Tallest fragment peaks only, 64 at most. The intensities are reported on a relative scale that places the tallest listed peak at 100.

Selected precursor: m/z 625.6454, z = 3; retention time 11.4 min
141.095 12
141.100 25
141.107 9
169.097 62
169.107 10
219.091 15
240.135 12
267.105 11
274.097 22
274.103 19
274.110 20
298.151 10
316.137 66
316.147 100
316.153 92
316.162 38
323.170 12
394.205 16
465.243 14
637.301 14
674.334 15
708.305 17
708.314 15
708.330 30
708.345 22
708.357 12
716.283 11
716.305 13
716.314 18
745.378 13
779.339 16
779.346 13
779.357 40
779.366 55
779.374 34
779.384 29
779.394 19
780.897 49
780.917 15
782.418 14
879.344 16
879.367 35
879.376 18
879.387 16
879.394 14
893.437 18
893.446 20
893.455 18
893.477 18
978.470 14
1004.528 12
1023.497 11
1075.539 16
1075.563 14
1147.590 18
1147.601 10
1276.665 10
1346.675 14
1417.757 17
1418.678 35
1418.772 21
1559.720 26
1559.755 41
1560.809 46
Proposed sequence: APGPAAGGEAPKAAEAAAAPAE (confidence 99%)
Formula: C80H127N23O29
Mass error: -1.4 ppm
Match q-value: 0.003
From protein: Brain acid soluble protein 1 (BASP1, P80723)
Protein positions: 110-131
Species: Homo sapiens
Neutral mass: 1873.914 Da
Peak labels: 316.153: y(3), 169.097: b(2), 779.366: b(10), 1559.755: b(19), 708.330: b(9), 141.100: a(2), 1418.772: b(17) isotope, 893.446: y(21)-H2O++, 1417.757: b(17), 394.205: b(5), 219.091: y(2), 1346.675: b(16), 1075.563: b(13), 465.243: b(6), 240.135: internal PAA, 1004.528: b(12), 323.170: b(4), 298.151: y(3)-H2O

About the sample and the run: Source organism: Homo sapiens. Conditions of this sample: run type: fraction series; strain: IHW09052; material: HLA-homozygous B lymphoblastoid cells; medium: RPMI with 15% fetal bovine serum and sodium pyruvate; extract: HLA-DQ-bound peptides (SPVL3 antibody affinity eluate); fraction: RP-HPLC fraction 17. The analysis was done without digesting the sample with a protease. Mass spectrometer used: TripleTOF 5600.